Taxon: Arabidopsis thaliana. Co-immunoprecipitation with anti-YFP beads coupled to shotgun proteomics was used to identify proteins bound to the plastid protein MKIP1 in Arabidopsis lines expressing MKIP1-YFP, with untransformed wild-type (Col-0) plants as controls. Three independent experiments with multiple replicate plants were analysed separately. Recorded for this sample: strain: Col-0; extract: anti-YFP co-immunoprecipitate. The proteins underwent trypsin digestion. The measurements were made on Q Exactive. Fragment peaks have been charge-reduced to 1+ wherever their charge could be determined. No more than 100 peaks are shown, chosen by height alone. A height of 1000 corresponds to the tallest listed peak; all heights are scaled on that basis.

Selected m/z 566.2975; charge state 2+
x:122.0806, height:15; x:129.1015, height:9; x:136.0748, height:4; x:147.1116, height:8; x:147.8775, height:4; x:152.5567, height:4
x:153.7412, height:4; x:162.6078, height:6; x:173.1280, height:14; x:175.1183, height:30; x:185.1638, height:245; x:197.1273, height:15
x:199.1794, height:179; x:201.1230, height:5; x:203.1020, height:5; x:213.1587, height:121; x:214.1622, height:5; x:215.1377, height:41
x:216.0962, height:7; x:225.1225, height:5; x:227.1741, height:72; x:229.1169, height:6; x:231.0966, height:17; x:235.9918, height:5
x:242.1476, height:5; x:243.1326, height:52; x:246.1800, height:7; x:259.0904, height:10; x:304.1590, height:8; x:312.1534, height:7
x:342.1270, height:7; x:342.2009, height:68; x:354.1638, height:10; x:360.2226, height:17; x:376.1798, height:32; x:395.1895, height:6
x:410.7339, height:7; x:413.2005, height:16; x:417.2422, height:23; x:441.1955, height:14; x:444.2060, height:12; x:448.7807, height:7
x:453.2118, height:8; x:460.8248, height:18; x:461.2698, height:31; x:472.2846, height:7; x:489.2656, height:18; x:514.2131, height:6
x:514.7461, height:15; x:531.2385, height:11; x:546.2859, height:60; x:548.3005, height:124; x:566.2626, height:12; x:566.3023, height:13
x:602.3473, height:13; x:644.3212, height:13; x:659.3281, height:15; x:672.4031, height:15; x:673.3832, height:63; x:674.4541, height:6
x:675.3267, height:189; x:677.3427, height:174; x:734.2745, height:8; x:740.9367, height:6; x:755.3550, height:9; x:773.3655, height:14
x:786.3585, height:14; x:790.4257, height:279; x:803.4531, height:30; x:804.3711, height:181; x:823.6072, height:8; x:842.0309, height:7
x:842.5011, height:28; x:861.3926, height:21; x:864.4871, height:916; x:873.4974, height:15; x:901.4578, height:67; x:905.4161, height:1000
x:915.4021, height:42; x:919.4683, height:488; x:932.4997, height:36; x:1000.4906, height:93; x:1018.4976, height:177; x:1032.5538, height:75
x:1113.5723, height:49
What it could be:
- ILTEEELER 99%
PTMs: none
Formula: C48H82N12O19
Calculated mass: 1130.5819 Da
Precursor error: -1.3 ppm
Precursor neutral mass: 1130.580 Da
Ion assignments:
175.1183 y1
199.1794 a2
227.1741 b2
304.1590 y2
417.2422 y3
444.2060 y7-H2O^2+
453.2118 y7^2+
546.2859 y4
675.3267 y5
786.3585 y6-H2O
804.3711 y6
905.4161 y7
1000.4906 y8-H2O
1018.4976 y8